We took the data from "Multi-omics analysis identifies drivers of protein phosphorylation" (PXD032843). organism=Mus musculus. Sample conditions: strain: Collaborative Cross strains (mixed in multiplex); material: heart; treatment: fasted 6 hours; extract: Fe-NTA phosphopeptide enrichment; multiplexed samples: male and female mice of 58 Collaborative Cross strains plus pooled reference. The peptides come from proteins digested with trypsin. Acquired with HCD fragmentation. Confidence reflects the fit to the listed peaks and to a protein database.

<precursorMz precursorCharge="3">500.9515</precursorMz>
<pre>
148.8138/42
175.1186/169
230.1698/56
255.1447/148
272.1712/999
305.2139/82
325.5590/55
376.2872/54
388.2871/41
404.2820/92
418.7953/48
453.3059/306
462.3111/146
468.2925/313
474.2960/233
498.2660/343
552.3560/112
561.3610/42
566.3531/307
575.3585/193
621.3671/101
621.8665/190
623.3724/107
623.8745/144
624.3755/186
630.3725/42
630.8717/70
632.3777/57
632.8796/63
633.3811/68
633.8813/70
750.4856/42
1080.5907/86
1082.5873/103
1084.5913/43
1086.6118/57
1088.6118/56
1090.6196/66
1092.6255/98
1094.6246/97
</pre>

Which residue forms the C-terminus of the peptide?
R, arginine.

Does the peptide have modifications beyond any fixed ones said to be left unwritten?
Yes (a TMTpro tag on the N-terminus, a TMTpro tag on K2 and phosphorylation on S3).

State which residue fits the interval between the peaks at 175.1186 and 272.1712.
gap=97.0526; residue=proline (P); residue mass=97.0528

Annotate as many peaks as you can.
y1 175.1186; y2-NH3 255.1447; y2 272.1712; tag ion 305.2139; a1 376.2872; b1 404.2820; b2(2+) 418.7953; b3-H3PO4(2+) 453.3059; precursor-H3PO4(3+) 468.2925; y4 498.2660; b5-H3PO4(2+) 566.3531

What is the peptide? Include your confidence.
{"[+304.2071]-VK[+304.2071]S[+79.9663]PEPR": "confident"}

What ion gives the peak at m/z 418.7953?
Peak at m/z 418.7953, assigned b2(2+): the first 2 residues (VK), charge 2+.

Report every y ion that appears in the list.
y1, y2 and y4.

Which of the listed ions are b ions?
b1 and b2.

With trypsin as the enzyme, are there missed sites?
The chain stayed uncut after K2, which makes 1.